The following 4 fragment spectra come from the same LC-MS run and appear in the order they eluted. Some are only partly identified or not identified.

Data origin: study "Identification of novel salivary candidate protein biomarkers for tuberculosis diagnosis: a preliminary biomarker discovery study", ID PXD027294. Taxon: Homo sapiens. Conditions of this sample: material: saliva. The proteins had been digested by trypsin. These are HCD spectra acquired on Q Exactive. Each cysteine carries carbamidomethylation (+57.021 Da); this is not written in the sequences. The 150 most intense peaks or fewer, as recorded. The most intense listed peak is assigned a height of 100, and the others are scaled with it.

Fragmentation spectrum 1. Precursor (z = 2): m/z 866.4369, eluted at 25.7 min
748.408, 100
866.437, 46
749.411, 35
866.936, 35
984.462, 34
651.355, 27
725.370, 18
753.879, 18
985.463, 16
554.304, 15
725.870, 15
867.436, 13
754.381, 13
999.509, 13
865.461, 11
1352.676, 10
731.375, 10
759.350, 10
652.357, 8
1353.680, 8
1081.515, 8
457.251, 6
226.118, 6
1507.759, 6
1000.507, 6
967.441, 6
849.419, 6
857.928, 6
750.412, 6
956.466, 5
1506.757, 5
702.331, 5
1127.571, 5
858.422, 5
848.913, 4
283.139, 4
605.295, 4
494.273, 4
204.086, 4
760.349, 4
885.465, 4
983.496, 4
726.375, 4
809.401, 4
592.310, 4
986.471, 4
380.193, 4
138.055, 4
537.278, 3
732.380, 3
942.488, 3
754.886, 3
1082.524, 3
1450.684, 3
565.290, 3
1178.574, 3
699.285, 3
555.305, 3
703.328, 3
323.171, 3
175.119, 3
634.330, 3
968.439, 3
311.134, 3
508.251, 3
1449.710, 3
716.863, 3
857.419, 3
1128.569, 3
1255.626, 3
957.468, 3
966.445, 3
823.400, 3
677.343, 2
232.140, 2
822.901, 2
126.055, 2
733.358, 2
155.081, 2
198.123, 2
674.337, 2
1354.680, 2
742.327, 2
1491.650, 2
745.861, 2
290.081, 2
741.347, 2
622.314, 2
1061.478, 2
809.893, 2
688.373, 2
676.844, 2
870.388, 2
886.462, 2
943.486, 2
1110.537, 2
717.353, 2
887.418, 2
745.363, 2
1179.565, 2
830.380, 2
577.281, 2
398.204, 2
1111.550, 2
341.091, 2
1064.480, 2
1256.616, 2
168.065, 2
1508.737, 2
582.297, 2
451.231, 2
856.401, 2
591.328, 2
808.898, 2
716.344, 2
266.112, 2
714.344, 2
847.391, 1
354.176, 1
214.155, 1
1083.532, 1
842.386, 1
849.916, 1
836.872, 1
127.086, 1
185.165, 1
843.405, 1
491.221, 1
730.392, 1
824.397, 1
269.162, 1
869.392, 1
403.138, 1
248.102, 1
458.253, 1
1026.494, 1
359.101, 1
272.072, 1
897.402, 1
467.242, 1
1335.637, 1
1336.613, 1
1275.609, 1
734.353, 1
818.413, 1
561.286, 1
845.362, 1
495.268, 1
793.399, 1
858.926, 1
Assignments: 175.119: y1; 232.140: y2; 457.251: y4; 554.304: y5; 651.355: y6; 748.408: y7; 885.465: y8; 942.488: y9; 999.509: y10; 1127.571: y11; 1255.626: y12; 1352.676: y13; 676.844: y13^2; 725.370: y14^2; 1506.757: y15; 753.879: y15^2; 226.118: b2; 283.139: b3; 380.193: b4; 733.358: b7; 984.462: b10; 1081.515: b11; 1178.574: b12; 1275.609: b13; 537.278: y5-NH3; 634.330: y6-NH3; 731.375: y7-NH3; 1110.537: y11-NH3; 716.863: y14-NH3^2; 745.363: y15-NH3^2; 809.401: y16-NH3^2; 266.112: b3-NH3; 830.380: b9-NH3; 966.445: b10-H2O; 967.441: b10-NH3; 1064.480: b11-NH3; 198.123: a2; 956.466: a10; 857.928: p-NH3^2; 866.437: p^2; 127.086: GP-CO internal; 155.081: GP internal; 323.171: PPQ internal; 354.176: PQQ internal; 451.231: PPQQ internal; 508.251: PPQQG internal; 458.253: y4 iso1; 555.305: y5 iso1; 652.357: y6 iso1; 677.343: y13^2 iso1; 725.870: y14^2 iso1; 726.375: y14^2 iso2; 732.380: y7-NH3 iso1; 745.861: y15-NH3^2 iso1; 749.411: y7 iso1; 750.412: y7 iso2; 754.381: y15^2 iso1; 754.886: y15^2 iso2; 866.936: p^2 iso1; 867.436: p^2 iso2; 886.462: y8 iso1; 943.486: y9 iso1; 957.468: a10 iso1; 968.439: b10-NH3 iso1; 985.463: b10 iso1; 986.471: b10 iso2; 1000.507: y10 iso1; 1082.524: b11 iso1; 1083.532: b11 iso2; 1128.569: y11 iso1; 1353.680: y13 iso1; 1354.680: y13 iso2; 1507.759: y15 iso1
Top hit: PQGPPQQGGHPPPPQGR [90%]

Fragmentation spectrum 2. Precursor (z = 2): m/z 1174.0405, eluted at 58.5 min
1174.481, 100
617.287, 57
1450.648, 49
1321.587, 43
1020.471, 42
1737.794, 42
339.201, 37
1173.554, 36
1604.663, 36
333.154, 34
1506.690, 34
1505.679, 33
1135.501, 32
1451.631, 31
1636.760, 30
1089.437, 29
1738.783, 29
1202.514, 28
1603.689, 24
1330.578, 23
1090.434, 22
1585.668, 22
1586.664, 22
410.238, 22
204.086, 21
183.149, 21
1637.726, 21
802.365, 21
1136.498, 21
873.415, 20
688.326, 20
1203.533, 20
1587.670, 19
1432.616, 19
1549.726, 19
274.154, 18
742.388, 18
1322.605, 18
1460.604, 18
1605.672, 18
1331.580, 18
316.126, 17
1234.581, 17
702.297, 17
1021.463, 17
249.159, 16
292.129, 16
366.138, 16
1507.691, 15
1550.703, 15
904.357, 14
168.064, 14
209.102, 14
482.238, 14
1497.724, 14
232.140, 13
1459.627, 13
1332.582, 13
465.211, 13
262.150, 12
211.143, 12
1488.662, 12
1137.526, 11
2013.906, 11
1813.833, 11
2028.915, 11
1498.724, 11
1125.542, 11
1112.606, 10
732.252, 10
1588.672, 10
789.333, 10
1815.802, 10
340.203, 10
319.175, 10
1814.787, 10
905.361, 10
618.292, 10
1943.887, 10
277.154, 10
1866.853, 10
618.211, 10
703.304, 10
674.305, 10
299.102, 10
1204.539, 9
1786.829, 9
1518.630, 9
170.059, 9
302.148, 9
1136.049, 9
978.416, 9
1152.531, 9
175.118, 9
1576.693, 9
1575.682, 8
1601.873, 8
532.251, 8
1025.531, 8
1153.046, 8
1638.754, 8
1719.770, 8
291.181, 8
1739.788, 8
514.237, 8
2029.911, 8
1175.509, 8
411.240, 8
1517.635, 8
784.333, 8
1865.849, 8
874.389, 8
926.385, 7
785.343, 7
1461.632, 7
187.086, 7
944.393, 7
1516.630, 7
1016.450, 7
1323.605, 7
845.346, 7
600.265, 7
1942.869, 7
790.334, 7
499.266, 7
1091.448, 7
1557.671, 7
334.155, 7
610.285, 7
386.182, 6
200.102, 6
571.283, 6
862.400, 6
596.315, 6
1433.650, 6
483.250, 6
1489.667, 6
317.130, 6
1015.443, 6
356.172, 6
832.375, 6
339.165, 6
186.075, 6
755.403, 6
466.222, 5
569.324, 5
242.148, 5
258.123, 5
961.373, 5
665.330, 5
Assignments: 175.118: y1; 262.150: y2; 617.287: y5; 688.326: y6; 802.365: y7; 873.415: y8; 1020.471: y9; 1135.501: y10; 1234.581: y11; 1321.587: y12; 1450.648: y13; 1549.726: y14; 1636.760: y15; 1737.794: y16; 1865.849: y17; 2028.915: y18; 319.175: b2; 482.238: b3; 600.265: y5-NH3; 1432.616: y13-H2O; 1719.770: y16-H2O; 302.148: b2-NH3; 465.211: b3-NH3; 291.181: a2; 333.154: FAN internal; 334.155: FAN internal iso1; 618.292: y5 iso1; 1136.498: y10 iso1; 1738.783: y16 iso1; 1739.788: y16 iso2; 1866.853: y17 iso1; 2029.911: y18 iso1
Top hit: K(carb)FYQTSVESVDFANAPEESR [70%] / (carb)-KFYQTSVESVDFANAPEESR [15%]
Organism: Homo sapiens

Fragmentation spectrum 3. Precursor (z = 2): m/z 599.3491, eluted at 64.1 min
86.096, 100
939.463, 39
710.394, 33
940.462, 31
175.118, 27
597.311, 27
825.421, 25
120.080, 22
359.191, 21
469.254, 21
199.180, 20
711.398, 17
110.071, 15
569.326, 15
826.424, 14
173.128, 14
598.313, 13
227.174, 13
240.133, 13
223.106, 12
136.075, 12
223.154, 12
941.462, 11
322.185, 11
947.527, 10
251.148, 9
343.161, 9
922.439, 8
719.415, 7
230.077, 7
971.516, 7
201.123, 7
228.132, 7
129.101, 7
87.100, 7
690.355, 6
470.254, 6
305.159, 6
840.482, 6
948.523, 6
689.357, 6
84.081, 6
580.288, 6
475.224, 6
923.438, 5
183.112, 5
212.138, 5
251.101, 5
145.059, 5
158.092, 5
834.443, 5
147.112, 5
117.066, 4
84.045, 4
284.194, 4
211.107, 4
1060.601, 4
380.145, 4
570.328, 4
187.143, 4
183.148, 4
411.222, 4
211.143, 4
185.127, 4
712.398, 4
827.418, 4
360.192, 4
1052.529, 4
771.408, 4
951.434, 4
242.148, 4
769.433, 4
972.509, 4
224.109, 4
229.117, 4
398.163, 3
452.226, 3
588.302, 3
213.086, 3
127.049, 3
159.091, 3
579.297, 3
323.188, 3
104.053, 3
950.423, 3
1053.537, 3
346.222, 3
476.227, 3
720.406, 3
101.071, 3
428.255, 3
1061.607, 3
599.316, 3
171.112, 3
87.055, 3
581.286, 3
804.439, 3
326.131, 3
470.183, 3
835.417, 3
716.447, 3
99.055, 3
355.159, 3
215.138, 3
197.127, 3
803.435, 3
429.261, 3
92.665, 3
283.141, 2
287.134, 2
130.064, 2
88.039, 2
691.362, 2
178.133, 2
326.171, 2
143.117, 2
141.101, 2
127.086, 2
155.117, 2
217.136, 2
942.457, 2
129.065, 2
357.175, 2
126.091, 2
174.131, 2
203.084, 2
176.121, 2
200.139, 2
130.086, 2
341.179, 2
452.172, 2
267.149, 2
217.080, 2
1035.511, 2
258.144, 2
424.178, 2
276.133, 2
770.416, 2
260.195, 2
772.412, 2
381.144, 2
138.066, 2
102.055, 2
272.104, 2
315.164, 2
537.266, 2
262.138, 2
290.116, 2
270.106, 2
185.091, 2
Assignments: 147.112: y1; 262.138: y2; 359.191: y3; 569.326: y5; 769.433: y7; 840.482: y8; 971.516: y9; 227.174: b2; 129.101: y1-H2O; 130.086: y1-NH3; 341.179: y3-H2O; 199.180: a2; 272.104: MAS-H2O internal; 290.116: MAS internal; 326.171: LPD internal; 84.081: imm K-NH3; 86.096: imm L/I; 88.039: imm D; 104.053: imm M; 87.100: imm L/I iso1; 360.192: y3 iso1; 570.328: y5 iso1
Top hit: ILMASIPLPDK [80%]

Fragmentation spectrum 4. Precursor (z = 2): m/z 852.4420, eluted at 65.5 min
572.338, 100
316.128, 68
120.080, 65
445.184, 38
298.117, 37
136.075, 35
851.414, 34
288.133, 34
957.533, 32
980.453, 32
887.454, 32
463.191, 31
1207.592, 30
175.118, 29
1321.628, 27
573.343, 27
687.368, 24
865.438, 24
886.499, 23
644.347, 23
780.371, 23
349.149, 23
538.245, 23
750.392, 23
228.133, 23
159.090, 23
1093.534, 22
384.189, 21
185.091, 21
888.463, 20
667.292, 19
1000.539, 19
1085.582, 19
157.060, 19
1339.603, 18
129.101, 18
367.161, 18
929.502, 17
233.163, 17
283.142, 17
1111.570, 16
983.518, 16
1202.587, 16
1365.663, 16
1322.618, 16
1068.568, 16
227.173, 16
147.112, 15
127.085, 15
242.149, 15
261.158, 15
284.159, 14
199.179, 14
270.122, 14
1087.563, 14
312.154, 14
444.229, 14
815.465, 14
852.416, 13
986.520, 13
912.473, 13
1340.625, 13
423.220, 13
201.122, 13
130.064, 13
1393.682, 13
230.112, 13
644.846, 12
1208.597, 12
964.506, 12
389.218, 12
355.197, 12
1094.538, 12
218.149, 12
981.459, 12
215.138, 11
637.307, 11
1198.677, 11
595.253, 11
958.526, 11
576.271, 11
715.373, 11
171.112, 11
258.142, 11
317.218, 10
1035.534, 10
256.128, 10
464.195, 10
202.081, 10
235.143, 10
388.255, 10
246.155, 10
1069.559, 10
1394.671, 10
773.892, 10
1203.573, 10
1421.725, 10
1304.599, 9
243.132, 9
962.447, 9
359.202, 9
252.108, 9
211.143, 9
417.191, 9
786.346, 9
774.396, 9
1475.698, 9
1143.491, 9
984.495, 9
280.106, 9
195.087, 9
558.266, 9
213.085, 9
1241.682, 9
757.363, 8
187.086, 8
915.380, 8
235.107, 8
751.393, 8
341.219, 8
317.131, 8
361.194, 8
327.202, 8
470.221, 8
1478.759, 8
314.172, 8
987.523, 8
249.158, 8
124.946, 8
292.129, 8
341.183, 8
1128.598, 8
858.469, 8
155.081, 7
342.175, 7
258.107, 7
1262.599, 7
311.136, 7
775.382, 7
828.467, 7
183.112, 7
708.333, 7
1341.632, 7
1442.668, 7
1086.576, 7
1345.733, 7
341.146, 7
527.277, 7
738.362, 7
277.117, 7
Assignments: no ion series assigned
Top hit: unidentified